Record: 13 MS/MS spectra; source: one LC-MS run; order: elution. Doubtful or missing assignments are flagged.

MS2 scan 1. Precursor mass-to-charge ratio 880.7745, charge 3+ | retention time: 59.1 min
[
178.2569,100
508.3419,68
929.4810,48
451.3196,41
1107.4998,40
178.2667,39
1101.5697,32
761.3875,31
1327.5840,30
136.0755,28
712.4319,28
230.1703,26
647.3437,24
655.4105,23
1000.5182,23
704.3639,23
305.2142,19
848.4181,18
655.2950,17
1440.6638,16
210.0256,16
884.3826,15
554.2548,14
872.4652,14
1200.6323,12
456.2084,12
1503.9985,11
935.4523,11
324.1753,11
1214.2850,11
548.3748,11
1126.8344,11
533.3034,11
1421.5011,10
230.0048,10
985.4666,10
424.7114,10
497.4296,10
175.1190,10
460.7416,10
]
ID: (+304.21)-GGGGGGGGSSGDYGLVTAGC(+57.02)GFGK(+304.21)
Reliability: 0.99
Close rivals: none
Mods: a TMTpro tag on the N-terminus, carbamidomethylation on C20 and a TMTpro tag on K24; Share of listed intensity explained: 60%; Protein's organism: Mus musculus
Ions assigned: 451.3196: y1 +K(+304.21); 508.3419: y2 +G; 655.4105: y3 +F; 712.4319: y4 +G; 872.4652: y5 +C(+57.02); 929.4810: y6 +G; 1000.5182: y7 +A; 1101.5697: y8 +T; 1200.6323: y9 +V; 533.3034: b4; 647.3437: b6 +GG; 704.3639: b7 +G; 761.3875: b8 +G; 848.4181: b9 +S; 935.4523: b10 +S; 1107.4998: b12 +GD; 1327.5840: b14 +YG; 1440.6638: b15 +L; 136.0755: imm. Y; 305.2142: tag ion

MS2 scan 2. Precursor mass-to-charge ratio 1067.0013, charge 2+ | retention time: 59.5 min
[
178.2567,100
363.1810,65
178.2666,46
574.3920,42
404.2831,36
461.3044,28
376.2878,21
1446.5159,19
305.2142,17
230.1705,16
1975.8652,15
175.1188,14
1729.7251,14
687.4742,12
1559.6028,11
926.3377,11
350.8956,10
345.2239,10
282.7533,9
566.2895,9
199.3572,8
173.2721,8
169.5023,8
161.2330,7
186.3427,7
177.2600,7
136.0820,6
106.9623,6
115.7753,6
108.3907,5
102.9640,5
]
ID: (+304.21)-VGLIGSC(+57.02)TN(-17.03)SSYEDMGR
Reliability: 0.35
Close rivals: none
Ions assigned: 175.1188: y1 +R; 363.1810: y3 +MG; 1446.5159: y13; 1559.6028: y14 +I; 1729.7251: y16 +GL; 404.2831: b1 +(+304.21)-V; 461.3044: b2 +G; 574.3920: b3 +L; 687.4742: b4 +I; 376.2878: a1; 305.2142: tag ion

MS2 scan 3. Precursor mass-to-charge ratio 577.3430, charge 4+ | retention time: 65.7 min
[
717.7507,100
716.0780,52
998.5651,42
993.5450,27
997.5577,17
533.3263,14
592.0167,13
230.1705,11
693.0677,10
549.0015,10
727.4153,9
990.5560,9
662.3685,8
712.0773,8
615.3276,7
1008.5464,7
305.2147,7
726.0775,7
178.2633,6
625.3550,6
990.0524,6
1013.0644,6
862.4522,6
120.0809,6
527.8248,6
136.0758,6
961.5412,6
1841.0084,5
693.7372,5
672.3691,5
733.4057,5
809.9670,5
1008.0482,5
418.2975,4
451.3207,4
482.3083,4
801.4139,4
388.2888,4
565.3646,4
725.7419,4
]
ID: not identified

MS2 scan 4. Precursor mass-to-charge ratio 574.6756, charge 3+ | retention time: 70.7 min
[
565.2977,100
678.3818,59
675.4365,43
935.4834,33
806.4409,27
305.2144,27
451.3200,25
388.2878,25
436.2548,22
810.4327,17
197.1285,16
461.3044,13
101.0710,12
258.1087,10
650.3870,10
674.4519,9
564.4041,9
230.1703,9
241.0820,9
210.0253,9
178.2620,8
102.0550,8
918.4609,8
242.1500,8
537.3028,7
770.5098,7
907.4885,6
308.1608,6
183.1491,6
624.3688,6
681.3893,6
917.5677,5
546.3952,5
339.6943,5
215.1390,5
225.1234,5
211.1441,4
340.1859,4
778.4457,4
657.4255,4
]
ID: no confident match

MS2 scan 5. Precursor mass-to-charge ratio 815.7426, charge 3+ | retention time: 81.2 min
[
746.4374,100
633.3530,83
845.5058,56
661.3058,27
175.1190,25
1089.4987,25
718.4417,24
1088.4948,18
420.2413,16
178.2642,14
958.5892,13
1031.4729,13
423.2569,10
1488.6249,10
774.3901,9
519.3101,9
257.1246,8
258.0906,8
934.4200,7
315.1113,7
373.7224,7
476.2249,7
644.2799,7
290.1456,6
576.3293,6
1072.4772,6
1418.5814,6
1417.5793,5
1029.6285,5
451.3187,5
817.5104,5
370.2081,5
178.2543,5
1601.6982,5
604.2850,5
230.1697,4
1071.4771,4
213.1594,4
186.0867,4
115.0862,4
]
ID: (+304.21)-DVGGIVLAN(-17.03)AC(+57.02)GPC(+57.02)IGQWDR
Reliability: 0.75
Close rivals: none
Ions assigned: 175.1190: y1 +R; 290.1456: y2 +D; 476.2249: y3 +W; 604.2850: y4 +Q; 661.3058: y5 +G; 774.3901: y6 +I; 934.4200: y7 +C(+57.02); 1031.4729: y8 +P; 1088.4948: y9 +G; 420.2413: b1 +(+304.21)-D; 519.3101: b2 +V; 576.3293: b3 +G; 633.3530: b4 +G; 746.4374: b5 +I; 845.5058: b6 +V; 958.5892: b7 +L; 1029.6285: b8 +A; 644.2799: y5-NH3; 1071.4771: y9-NH3; 718.4417: a5; 817.5104: a6; 186.0867: int. GQ; 213.1594: int. IV; 258.0906: int. PC(+57.02); 315.1113: int. C(+57.02)GP; 1072.4772: y9-NH3 isotope

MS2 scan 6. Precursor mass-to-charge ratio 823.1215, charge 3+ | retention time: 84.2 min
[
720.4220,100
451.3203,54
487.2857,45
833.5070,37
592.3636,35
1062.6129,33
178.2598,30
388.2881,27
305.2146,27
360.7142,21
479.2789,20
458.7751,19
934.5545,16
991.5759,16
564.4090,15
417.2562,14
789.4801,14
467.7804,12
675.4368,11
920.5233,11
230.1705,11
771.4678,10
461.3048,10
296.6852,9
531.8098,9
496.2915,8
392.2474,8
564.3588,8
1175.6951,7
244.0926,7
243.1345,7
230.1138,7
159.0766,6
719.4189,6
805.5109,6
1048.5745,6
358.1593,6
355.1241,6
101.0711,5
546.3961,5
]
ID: (+304.21)-SSIQITGALEDQMN(-17.03)QLK(+304.21)
Reliability: 0.40
Close rivals: (+304.21)-SSIQITGALEDQMNQ(-17.03)LK(+304.21) (0.30)
The doubt is over which residue is modified.
Ions assigned, assuming the first: 451.3203: y1 +K(+304.21); 564.4090: y2 +L; 789.4801: y4 +N(-17.03)Q; 920.5233: y5 +M; 1048.5745: y6 +Q; 392.2474: b1 +(+304.21)-S; 479.2789: b2 +S; 592.3636: b3 +I; 720.4220: b4 +Q; 833.5070: b5 +I; 934.5545: b6 +T; 991.5759: b7 +G; 1062.6129: b8 +A; 1175.6951: b9 +L; 546.3961: y2-H2O; 675.4368: y3-NH3; 771.4678: y4-H2O; 805.5109: a5; 159.0766: int. TG; 230.1138: int. TGA; 243.1345: int. LE; 244.0926: int. DQ; 358.1593: int. LED; 101.0711: imm. Q; 305.2146: tag ion

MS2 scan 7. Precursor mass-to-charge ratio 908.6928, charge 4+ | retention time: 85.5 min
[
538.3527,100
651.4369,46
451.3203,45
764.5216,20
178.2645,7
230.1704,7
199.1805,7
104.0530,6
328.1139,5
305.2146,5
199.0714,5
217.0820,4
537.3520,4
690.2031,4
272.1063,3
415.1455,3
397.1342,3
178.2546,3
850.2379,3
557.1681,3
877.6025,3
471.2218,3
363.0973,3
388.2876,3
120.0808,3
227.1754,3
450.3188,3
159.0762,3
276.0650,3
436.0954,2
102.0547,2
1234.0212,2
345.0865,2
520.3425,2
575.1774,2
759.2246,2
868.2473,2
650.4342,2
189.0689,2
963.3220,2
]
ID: ESESC(+57.02)DC(+57.02)LQGFQLTHSLGGGTGSGMGTLLISK(+304.21)
Reliability: 0.60
Close rivals: none
Ions assigned: 451.3203: y1 +K(+304.21); 538.3527: y2 +S; 651.4369: y3 +I; 764.5216: y4 +L; 877.6025: y5 +L; 217.0820: b2 +ES; 868.2473: b7; 520.3425: y2-H2O; 199.0714: b2-H2O; 328.1139: b3-H2O; 415.1455: b4-H2O; 575.1774: b5-H2O; 690.2031: b6-H2O; 850.2379: b7-H2O; 963.3220: b8-H2O; 102.0547: a1; 159.0762: int. GT; 189.0689: int. GM; 199.1805: int. LL-CO; 227.1754: int. LL; 276.0650: int. C(+57.02)D; 345.0865: int. SC(+57.02)D-H2O; 363.0973: int. SC(+57.02)D; 436.0954: int. C(+57.02)DC(+57.02); 104.0530: imm. M; 120.0808: imm. F; 305.2146: tag ion

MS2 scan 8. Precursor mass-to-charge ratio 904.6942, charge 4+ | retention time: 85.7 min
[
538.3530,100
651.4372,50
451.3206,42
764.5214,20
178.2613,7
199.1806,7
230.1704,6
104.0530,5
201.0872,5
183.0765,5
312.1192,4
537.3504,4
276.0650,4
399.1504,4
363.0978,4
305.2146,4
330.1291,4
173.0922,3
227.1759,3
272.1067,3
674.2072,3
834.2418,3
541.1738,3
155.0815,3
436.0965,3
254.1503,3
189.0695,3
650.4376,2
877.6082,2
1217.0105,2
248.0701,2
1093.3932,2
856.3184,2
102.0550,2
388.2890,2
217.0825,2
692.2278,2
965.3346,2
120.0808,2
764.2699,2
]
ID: EAESC(+57.02)DC(+57.02)LQGFQLTHSLGGGTGSGMGTLLISK(+304.21)
Reliability: 0.90
Close rivals: none
Mods: carbamidomethylation on C5, carbamidomethylation on C7 and a TMTpro tag on K32; Share of listed intensity explained: 88%
Ions assigned: 451.3206: y1 +K(+304.21); 538.3530: y2 +S; 651.4372: y3 +I; 764.5214: y4 +L; 877.6082: y5 +L; 201.0872: b2 +EA; 330.1291: b3 +E; 965.3346: b8; 1093.3932: b9 +Q; 183.0765: b2-H2O; 312.1192: b3-H2O; 399.1504: b4-H2O; 674.2072: b6-H2O; 834.2418: b7-H2O; 1217.0105: b24-NH3^2; 102.0550: a1; 173.0922: a2; 189.0695: int. GM; 199.1806: int. LL-CO; 217.0825: int. ES; 227.1759: int. LL; 248.0701: int. SC(+57.02); 276.0650: int. C(+57.02)D; 363.0978: int. SC(+57.02)D; 436.0965: int. C(+57.02)DC(+57.02); 104.0530: imm. M; 120.0808: imm. F; 305.2146: tag ion

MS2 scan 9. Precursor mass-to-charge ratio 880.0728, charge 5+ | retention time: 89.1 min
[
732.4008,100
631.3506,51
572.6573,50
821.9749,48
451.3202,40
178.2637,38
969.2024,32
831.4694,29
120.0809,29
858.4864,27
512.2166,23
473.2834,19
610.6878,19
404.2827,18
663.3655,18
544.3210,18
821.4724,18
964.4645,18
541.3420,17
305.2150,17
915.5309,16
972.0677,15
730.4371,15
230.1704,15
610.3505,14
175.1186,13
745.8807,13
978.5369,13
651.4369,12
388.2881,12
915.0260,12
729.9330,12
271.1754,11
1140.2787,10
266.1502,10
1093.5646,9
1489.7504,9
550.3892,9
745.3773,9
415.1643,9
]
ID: (+304.21)-VHLAEK(+304.21)GDGAELIWDK(+304.21)DDPPAMDFVTSAANLR with an M+2 precursor
Reliability: 0.90
Close rivals: none
Mods: a TMTpro tag on the N-terminus, a TMTpro tag on K6 and a TMTpro tag on K16; Share of listed intensity explained: 73%; Protein's organism: Mus musculus
Ions assigned: 175.1186: y1 +R; 473.2834: y4 +ANL; 544.3210: y5 +A; 631.3506: y6 +S; 732.4008: y7 +T; 831.4694: y8 +V; 978.5369: y9 +F; 1093.5646: y10 +D; 1489.7504: y14; 745.3773: y14^2; 404.2827: b1 +(+304.21)-V; 541.3420: b2 +H; 271.1754: b2^2; 729.9330: b8^2; 858.4864: b11^2 +GAE; 572.6573: b11^3; 915.0260: b12^2 +L; 610.3505: b12^3; 969.2024: b18^3; 266.1502: int. PPA; 415.1643: int. PAMD; 512.2166: int. PPAMD; 663.3655: int. DK(+304.21)D; 120.0809: imm. F; 305.2150: tag ion; 610.6878: b12^3 isotope; 730.4371: b8^2 isotope; 745.8807: y14^2 isotope; 915.5309: b12^2 isotope

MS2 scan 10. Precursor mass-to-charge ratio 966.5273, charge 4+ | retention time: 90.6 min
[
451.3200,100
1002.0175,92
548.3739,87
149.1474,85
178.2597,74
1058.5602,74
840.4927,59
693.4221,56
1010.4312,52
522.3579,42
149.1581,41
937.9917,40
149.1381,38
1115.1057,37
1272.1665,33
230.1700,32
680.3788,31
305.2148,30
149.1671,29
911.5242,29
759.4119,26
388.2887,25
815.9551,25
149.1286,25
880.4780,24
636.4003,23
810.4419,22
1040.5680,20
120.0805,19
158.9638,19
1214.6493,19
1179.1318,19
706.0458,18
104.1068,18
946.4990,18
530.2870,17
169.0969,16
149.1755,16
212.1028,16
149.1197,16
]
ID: (+304.21)-ENPNAN(-17.03)K(+304.21)GTLEDQIIQANPALEAFGNAK(+304.21)
Reliability: 0.30
Close rivals: (+304.21)-ENPN(-17.03)ANK(+304.21)GTLEDQIIQANPALEAFGNAK(+304.21) (0.25); (+304.21)-EN(-17.03)PNANK(+304.21)GTLEDQIIQANPALEAFGNAK(+304.21) (0.15)
The doubt is over which residue is modified.
Ions assigned, assuming the first: 451.3200: y1 +K(+304.21); 522.3579: y2 +A; 636.4003: y3 +N; 693.4221: y4 +G; 840.4927: y5 +F; 911.5242: y6 +A; 1040.5680: y7 +E; 680.3788: b7^2; 759.4119: b9^2 +GT; 815.9551: b10^2 +L; 880.4780: b11^2 +E; 937.9917: b12^2 +D; 1002.0175: b13^2 +Q; 1058.5602: b14^2 +I; 1115.1057: b15^2 +I; 1179.1318: b16^2 +Q; 1214.6493: b17^2 +A; 530.2870: b2-H2O; 169.0969: int. PA; 212.1028: int. NP; 120.0805: imm. F; 305.2148: tag ion

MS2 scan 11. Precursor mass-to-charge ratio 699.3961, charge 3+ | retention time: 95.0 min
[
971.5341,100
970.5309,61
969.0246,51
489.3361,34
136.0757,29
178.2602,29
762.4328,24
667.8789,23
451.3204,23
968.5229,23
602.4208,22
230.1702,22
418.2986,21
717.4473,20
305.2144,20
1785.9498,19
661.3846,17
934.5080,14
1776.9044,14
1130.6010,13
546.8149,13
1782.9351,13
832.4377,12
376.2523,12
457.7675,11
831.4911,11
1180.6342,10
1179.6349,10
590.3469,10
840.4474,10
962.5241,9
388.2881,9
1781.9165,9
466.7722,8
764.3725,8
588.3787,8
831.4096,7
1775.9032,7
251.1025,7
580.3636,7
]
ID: (+304.21)-LASADIETYLLEK(+304.21) with a sodium ion in place of a proton (+21.982 Da) (unlocalised)
Reliability: 0.40
Close rivals: none
Ions assigned: 451.3204: y1 +K(+304.21); 580.3636: y2 +E; 667.8789: y8^2; 418.2986: b1 +(+304.21)-L; 489.3361: b2 +A; 762.4328: b5 +SAD; 136.0757: imm. Y; 305.2144: tag ion

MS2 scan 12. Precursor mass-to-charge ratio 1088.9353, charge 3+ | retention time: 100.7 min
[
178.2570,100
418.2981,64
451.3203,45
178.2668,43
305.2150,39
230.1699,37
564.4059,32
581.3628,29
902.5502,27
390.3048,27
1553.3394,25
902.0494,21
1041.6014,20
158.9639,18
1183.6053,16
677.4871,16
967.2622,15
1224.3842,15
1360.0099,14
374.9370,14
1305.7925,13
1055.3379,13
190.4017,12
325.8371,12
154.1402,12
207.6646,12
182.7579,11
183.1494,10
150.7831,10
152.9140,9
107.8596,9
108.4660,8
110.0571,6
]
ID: (+304.21)-IYTSIGEDYDERVLPSITTEILK(+304.21) with an M+1 precursor
Reliability: 0.90
Close rivals: none
Mods: a TMTpro tag on the N-terminus and a TMTpro tag on K23; Share of listed intensity explained: 44%; Protein's organism: Mus musculus
Ions assigned: 451.3203: y1 +K(+304.21); 564.4059: y2 +L; 677.4871: y3 +I; 1305.7925: y9; 902.0494: y13^2; 418.2981: b1 +(+304.21)-I; 581.3628: b2 +Y; 1183.6053: b8; 390.3048: a1; 305.2150: tag ion; 902.5502: y13^2 isotope

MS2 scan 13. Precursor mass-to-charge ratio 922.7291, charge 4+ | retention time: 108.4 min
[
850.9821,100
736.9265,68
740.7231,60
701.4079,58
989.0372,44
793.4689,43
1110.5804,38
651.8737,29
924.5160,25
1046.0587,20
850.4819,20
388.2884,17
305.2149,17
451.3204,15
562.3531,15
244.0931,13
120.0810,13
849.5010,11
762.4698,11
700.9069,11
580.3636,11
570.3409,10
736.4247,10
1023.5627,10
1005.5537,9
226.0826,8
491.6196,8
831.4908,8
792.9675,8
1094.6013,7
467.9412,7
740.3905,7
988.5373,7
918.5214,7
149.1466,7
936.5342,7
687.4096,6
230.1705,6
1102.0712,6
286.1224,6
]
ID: (+304.21)-EK(+304.21)LC(+57.02)YVALDFENEMATAASSSS(-18.01)LEK(+304.21)
Reliability: 0.50
Close rivals: (+304.21)-EK(+304.21)LC(+57.02)YVALDFENEMATAASSSSLE(-18.01)K(+304.21) (0.30); (+304.21)-EK(+304.21)LC(+57.02)YVALDFENEMATAASSS(-18.01)SLEK(+304.21) (0.05)
The doubt is over which residue is modified.
Ions assigned, assuming the first: 451.3204: y1 +K(+304.21); 580.3636: y2 +E; 762.4698: y4 +S(-18.01)L; 849.5010: y5 +S; 936.5342: y6 +S; 1023.5627: y7 +S; 1094.6013: y8 +A; 570.3409: b4^2; 651.8737: b5^2 +Y; 701.4079: b6^2 +V; 736.9265: b7^2 +A; 793.4689: b8^2 +L; 850.9821: b9^2 +D; 924.5160: b10^2 +F; 989.0372: b11^2 +E; 1046.0587: b12^2 +N; 1110.5804: b13^2 +E; 562.3531: y2-H2O; 831.4908: y5-H2O; 918.5214: y6-H2O; 1005.5537: y7-H2O; 1102.0712: b13-NH3^2; 226.0826: int. EN-H2O; 244.0931: int. EN; 120.0810: imm. F; 305.2149: tag ion

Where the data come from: The sample analysed here came from Mus musculus. Conditions of this sample: material: heart. Protease used: trypsin. Data were collected with HCD fragmentation on Orbitrap Fusion Lumos.